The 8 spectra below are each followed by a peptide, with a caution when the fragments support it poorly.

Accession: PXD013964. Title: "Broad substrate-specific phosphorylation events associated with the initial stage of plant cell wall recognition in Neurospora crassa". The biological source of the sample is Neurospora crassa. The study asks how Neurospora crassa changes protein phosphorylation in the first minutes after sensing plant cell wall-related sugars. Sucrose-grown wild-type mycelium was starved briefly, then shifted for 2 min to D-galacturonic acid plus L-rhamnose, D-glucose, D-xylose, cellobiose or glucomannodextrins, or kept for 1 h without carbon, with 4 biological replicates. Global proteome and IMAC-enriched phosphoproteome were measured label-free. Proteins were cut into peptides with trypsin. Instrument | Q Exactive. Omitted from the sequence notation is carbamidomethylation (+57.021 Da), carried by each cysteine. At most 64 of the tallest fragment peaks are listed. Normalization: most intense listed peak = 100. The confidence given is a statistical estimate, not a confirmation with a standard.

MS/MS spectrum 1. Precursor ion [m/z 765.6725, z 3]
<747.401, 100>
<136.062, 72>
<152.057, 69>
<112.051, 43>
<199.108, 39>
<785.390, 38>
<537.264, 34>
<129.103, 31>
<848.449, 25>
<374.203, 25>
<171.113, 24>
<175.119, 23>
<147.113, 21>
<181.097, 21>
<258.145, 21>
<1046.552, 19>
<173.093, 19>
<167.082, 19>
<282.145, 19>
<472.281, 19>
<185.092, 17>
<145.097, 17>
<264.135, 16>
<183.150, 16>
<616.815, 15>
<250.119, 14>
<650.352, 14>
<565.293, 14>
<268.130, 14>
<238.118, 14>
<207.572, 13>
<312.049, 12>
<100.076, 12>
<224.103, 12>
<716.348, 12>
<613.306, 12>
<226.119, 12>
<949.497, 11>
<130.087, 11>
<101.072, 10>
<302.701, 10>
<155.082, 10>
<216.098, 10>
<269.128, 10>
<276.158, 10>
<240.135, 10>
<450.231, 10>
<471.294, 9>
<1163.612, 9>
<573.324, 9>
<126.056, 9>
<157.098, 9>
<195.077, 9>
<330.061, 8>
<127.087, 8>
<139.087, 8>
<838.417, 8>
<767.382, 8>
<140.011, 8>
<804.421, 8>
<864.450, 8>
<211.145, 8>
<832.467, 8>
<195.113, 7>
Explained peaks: y7 = 747.401, b8-H3PO4 = 785.390, y5 = 537.264, y8 = 848.449, y7^2+ = 374.203, y1 = 175.119, y10 = 1046.552, b2 = 173.093, a2 = 145.097, y6 = 650.352, y11-H3PO4^2+ = 565.293, y9 = 949.497, b2-H2O = 155.082, b3-H2O = 269.128, y4 = 450.231
Proposed peptide: ATNTGRTT[Phospho]PST[Phospho]PTTPLSSTSR at M+1
Posterior probability: 60%
Competing matches: ATNTGRT[Phospho]TPST[Phospho]PTTPLSSTSR at M+1 [15%]; ATNT[Phospho]GRTTPST[Phospho]PTTPLSSTSR at M+1 [5%]; ATNTGRTT[Phospho]PS[Phospho]TPTTPLSSTSR at M+1 [5%]
Taxon: Neurospora crassa

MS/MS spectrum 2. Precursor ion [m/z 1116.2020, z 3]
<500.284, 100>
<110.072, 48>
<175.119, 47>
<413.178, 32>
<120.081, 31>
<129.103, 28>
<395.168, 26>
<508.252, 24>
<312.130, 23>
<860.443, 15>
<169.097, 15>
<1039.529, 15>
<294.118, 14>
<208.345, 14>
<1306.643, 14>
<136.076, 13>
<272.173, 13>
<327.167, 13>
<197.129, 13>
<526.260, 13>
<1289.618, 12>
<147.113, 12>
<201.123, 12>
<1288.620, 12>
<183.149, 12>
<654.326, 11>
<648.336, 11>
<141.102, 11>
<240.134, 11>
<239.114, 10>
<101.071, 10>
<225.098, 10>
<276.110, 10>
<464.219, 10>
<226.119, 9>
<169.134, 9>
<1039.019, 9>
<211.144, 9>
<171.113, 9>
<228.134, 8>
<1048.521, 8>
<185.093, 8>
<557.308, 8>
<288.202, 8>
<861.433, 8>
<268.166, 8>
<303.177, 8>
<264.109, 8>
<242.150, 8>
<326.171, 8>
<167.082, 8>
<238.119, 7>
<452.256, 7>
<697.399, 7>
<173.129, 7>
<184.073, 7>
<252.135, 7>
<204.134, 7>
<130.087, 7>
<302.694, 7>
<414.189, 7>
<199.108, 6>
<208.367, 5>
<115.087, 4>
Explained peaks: y4 = 500.284, immonium H = 110.072, y1 = 175.119, b4 = 413.178, immonium F = 120.081, b4-H2O = 395.168, b5-H2O = 508.252, b3 = 312.130, y20-H3PO4^2+ M+1 = 1039.529, b3-H2O = 294.118, y12 = 1306.643, b5 = 526.260, y12-NH3 = 1289.618, int. SI = 201.123, y12-H2O = 1288.620, int. LP-CO = 183.149, b6 = 654.326, int. HT = 239.114, immonium Q = 101.071, int. SH = 225.098, y20-H3PO4^2+ = 1039.019, int. LP = 211.144, int. GL = 171.113, int. IN = 228.134, int. PGL = 268.166, int. IQ = 242.150, int. DPL = 326.171, int. SI-CO = 173.129, int. PPG = 252.135, int. TP = 199.108
Proposed peptide: SSHTIQTSINTPPGLSHS[Phospho]LPTSATFSDPLDR at M+2
Posterior probability: 40%
Competing matches: SSHTIQTSINTPPGLS[Phospho]HSLPTSATFSDPLDR at M+2 [20%]; SSHTIQTSINT[Phospho]PPGLSHSLPTSATFSDPLDR at M+2 [10%]

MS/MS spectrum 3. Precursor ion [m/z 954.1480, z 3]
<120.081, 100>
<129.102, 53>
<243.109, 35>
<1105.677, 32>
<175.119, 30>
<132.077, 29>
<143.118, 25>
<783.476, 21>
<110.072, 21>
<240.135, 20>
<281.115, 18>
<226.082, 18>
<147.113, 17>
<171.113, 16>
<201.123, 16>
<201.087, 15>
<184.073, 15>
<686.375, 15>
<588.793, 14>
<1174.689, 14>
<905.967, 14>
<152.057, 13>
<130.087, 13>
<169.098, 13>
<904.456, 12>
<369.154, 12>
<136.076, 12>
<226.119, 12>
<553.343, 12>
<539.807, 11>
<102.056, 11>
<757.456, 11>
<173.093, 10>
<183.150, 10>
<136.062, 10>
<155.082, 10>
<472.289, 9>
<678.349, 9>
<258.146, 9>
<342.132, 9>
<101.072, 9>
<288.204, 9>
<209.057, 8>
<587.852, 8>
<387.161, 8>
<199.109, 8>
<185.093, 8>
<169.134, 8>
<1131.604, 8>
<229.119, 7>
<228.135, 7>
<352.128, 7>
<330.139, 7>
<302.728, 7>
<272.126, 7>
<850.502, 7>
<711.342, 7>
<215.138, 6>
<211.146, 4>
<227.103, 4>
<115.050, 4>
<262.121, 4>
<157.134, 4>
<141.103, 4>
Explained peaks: b2 = 243.109, y10 = 1105.677, y1 = 175.119, y7 = 783.476, int. SGI-H2O = 240.135, b2-NH3 = 226.082, y11-H3PO4 = 1174.689, b4-H2O = 369.154, y10^2+ = 553.343, immonium E = 102.056, y4 = 472.289, int. SGI = 258.146, immonium Q = 101.072, y2 = 288.204, y11-H3PO4^2+ = 587.852, b4 = 387.161, y23-H3PO4^2+ = 1131.604, y4-NH3^2+ = 228.135, b3 = 330.139, y17-H3PO4^2+ = 850.502
Proposed peptide: NQSGISSSATEGPVGSKS[Phospho]PPKPLTPSIR at M+1
Posterior probability: 90%
Competing matches: none found
Formula: C118H200N35O45P
Taxon: Neurospora crassa

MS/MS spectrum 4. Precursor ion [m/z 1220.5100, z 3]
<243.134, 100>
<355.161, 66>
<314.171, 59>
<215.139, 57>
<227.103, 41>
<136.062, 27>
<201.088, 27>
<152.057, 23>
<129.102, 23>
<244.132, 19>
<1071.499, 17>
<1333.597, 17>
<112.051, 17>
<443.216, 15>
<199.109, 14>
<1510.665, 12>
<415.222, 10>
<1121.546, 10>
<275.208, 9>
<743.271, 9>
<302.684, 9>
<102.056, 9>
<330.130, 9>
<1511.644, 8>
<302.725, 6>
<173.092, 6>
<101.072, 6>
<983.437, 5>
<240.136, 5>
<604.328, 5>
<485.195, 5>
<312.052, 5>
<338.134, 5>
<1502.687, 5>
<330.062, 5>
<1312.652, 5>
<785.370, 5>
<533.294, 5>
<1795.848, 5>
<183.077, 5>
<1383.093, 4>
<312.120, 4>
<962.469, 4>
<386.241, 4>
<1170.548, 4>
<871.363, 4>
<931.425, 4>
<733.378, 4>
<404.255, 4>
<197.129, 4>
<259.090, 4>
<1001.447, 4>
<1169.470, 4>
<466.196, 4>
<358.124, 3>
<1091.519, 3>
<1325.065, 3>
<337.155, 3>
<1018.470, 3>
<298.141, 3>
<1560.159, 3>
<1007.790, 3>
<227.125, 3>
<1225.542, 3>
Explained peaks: b2 = 243.134, int. PEQ = 355.161, b3 = 314.171, a2 = 215.139, y1-H2O = 129.102, b4 = 443.216, a4 = 415.222, y2 = 275.208, int. PEEEEE = 743.271, immonium E = 102.056, int. EAE = 330.130, immonium Q = 101.072, y5 = 604.328, y4 = 533.294, int. EAE-H2O = 312.120, y3-H2O = 386.241, y8-H3PO4 = 931.425, y6 = 733.378, y3 = 404.255, y10-H3PO4 = 1169.470, int. AEP = 298.141, y26^2+ = 1560.159
Proposed peptide: LEAEPEQPEEEEEKPEQEAAVAS[Phospho]ES[Phospho]EAEEKK at M+1
Posterior probability: 60%
Competing matches: LEAEPEQPEEEEEKPEQ[Deamidated]EAAVAS[Phospho]ES[Phospho]EAEEKK [25%]
Taxon: Neurospora crassa

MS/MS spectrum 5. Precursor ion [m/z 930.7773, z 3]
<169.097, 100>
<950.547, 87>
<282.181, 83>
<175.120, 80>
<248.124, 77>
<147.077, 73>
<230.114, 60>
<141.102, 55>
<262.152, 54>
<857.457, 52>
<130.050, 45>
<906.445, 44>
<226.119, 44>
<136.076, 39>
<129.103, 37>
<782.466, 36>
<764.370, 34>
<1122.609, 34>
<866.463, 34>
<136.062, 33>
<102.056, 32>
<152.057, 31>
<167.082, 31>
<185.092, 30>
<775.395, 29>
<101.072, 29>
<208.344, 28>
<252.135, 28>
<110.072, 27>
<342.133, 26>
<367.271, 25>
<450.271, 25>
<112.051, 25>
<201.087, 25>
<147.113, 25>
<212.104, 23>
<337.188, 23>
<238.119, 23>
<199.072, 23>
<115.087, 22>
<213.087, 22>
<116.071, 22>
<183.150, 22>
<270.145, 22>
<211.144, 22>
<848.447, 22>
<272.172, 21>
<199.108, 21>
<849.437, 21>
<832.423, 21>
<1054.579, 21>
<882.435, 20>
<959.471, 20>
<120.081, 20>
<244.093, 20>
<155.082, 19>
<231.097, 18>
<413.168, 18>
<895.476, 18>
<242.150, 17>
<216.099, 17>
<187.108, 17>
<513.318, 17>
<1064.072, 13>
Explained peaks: y10 = 950.547, y1 = 175.120, y18-H2O^2+ = 906.445, y8 = 782.466, y18-H3PO4^2+ = 866.463, a1 = 102.056, b2-H2O = 199.072, y5 = 513.318
Proposed peptide: EST[Phospho]PAPALIPAASREST[Phospho]PAPATPAVAR at M+1
Posterior probability: 20%
Competing matches: ES[Phospho]TPAPALIPAASREST[Phospho]PAPATPAVAR at M+1 [10%]; EST[Phospho]PAPALIPAASRES[Phospho]TPAPATPAVAR at M+1 [5%]; EST[Phospho]PAPALIPAAS[Phospho]RESTPAPATPAVAR at M+1 [5%]

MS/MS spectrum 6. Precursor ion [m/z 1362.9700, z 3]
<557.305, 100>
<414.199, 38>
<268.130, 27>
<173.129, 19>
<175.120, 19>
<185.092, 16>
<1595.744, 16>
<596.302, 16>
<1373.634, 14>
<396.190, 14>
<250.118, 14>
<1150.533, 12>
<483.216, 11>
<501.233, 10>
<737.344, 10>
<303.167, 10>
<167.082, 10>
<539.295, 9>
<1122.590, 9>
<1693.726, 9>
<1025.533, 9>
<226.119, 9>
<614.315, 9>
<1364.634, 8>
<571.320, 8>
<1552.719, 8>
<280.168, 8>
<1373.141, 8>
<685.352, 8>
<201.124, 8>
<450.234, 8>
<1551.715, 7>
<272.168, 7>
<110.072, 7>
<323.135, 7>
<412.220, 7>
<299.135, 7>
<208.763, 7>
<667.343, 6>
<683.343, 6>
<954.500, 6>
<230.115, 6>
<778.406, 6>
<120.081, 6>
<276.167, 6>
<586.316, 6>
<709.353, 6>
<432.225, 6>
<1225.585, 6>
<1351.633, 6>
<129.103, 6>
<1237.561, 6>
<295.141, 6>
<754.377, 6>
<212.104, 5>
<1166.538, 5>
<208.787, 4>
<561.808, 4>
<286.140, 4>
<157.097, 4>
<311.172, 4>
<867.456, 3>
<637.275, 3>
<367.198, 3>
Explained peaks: y5 = 557.305, int. PSTQ = 414.199, int. PST-H2O = 268.130, a2 = 173.129, y1 = 175.120, int. PS = 185.092, y15-H3PO4 = 1595.744, b6-H2O = 596.302, int. PSTQS = 501.233, int. PS-H2O = 167.082, y5-H2O = 539.295, y15 = 1693.726, b11-H2O = 1025.533, int. PGA = 226.119, b6 = 614.315, b3-H2O = 280.168, b2 = 201.124, immonium H = 110.072, b7-H2O = 683.343, b10-H2O = 954.500, int. TQ = 230.115, y2 = 276.167, y12-H3PO4 = 1225.585, int. TQ-H2O = 212.104, y22-H3PO4^2+ = 1166.538, int. PST = 286.140, int. PS-CO = 157.097, b9-H2O = 867.456, b4-H2O = 367.198
Proposed peptide: SLPSTQSLASALSPGASTPGSWTAHPWSPESANTS[Phospho]PPSTR at M+1
Posterior probability: 45%
Competing matches: SLPSTQSLASALSPGASTPGSWTAHPWSPESANT[Phospho]SPPSTR at M+1 [5%]; SLPSTQSLASALSPGASTPGSWTAHPWSPES[Phospho]ANTSPPSTR at M+1 [5%]

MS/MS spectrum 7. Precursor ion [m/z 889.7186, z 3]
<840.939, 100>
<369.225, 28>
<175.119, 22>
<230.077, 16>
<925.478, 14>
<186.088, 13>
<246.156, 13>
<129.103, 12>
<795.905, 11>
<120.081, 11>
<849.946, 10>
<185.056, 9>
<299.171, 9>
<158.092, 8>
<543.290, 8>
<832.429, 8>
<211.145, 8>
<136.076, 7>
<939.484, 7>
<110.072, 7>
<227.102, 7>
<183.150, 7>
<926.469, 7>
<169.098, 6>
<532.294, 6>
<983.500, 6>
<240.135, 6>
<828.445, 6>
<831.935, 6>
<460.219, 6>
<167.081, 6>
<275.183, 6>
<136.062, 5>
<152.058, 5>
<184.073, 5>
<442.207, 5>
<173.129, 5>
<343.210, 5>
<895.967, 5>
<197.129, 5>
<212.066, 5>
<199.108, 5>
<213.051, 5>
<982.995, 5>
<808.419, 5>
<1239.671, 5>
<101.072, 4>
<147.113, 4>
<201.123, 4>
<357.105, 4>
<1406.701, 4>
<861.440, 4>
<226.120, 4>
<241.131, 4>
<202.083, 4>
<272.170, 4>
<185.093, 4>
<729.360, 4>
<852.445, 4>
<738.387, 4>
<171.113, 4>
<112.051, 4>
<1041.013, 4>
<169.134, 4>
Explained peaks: y3 = 369.225, y1 = 175.119, b2 = 230.077, y14-H3PO4^2+ = 795.905, immonium F = 120.081, y1-NH3 = 158.092, immonium Y = 136.076, y17-H3PO4^2+ = 939.484, y18-H3PO4^2+ M+1 = 983.500, y7-H3PO4 = 828.445, y16-H3PO4^2+ = 895.967, b2-H2O = 212.066, b2-NH3 = 213.051, y18-H3PO4^2+ = 982.995, b4-NH3 = 357.105, a2 = 202.083, y2 = 272.170, y15-H3PO4^2+ = 852.445
Proposed peptide: DNSGDDSSSIYNASIVDFSRS[Phospho]PPR at M+1
Posterior probability: 75%
Competing matches: DNSGDDSSSIYNASIVDFS[Phospho]RSPPR at M+1 [15%]
Taxon: Neurospora crassa

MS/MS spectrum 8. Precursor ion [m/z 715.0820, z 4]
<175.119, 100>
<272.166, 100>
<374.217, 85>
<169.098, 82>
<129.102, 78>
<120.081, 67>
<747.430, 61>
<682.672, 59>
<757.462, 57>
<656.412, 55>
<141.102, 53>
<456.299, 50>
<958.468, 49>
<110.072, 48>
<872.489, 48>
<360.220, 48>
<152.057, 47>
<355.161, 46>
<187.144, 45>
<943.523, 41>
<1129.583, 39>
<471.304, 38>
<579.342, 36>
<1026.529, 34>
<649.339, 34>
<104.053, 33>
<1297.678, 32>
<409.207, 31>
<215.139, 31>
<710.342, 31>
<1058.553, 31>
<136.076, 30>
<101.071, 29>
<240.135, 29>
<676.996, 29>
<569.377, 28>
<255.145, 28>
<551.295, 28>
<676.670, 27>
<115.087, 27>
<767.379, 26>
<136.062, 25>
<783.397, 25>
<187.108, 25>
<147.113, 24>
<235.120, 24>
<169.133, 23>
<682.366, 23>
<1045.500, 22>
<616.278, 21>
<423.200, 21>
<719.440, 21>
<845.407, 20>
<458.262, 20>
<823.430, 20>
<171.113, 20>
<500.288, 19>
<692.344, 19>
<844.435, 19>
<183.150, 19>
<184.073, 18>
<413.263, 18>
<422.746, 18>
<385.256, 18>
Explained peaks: -
Proposed peptide: not identified